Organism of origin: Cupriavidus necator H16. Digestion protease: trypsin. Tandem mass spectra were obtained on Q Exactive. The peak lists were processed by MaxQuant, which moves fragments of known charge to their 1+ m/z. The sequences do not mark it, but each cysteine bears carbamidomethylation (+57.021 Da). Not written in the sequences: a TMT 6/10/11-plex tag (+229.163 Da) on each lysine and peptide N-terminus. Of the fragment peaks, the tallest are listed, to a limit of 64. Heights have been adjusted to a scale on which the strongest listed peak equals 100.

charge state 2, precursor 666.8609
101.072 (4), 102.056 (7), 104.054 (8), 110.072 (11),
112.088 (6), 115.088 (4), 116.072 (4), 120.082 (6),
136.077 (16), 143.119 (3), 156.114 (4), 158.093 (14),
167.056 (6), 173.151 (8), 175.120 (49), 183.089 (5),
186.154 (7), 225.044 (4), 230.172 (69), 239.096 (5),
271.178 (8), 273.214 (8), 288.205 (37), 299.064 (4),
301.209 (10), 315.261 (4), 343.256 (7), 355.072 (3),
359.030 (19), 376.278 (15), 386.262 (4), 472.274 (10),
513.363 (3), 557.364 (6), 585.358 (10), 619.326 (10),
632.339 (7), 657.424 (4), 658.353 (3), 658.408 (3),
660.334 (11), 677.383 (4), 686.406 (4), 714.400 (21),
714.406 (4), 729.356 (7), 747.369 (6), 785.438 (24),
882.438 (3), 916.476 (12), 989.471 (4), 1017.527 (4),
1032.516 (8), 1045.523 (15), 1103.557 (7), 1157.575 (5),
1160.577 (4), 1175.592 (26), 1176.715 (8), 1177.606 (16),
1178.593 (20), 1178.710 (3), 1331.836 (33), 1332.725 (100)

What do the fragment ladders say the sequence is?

The precursor, m/z 666.8609 with charge state 2+, has neutral mass 1331.707 Da.

y series, reading in from the C-terminus, initial value water plus a proton (19.018):
y1 175.120: +156.102 = R
y2 288.205: +113.085 = L/I
y(n) 619.326: +331.121 = a gap, not read here
y(n) 1032.516: +413.190 = a gap, not read here
From the last y ion up to MH+: 300.20 = A with the terminal +229.16

The b ladder begins at 1.007 (a proton) and is read from the N-terminus:
b1 301.209: +300.202 = A with the terminal +229.16
b3 472.274: +171.065 = a gap that could be G + N
b4 585.358: +113.084 = L/I
b5 714.400: +129.042 = E
b6 785.438: +71.038 = A
b7 916.476: +131.038 = M
b8 1045.523: +129.047 = E
MH+ less water exceeds the last b ion by 269.18, corresponding to a gap that could be L/I + R

Reading, N- to C-terminus: A{171.065}LEAMELR (unresolved stretches are given as masses). L stands for leucine or isoleucine, which have the same mass.

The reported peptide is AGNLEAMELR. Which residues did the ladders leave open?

171.065 = GN (calculated 171.064)
Peptide mass: 1331.707 Da (calculated).

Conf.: 0.99
Fragment ions:
imm(E): 102.056
imm(M): 104.054
imm(R-NH3): 112.088
y1-NH3: 158.093
y1: 175.120
intact tag: 230.172
y2-NH3: 271.178
a1: 273.214
y2: 288.205
b1: 301.209
b3: 472.274
a4: 557.364
b4: 585.358
y5: 619.326
precursor-NH3^2: 658.353
a5: 686.406
b5: 714.400
b6: 785.438
b7: 916.476
a8: 1017.527
y9: 1032.516
b8: 1045.523
precursor: 1332.725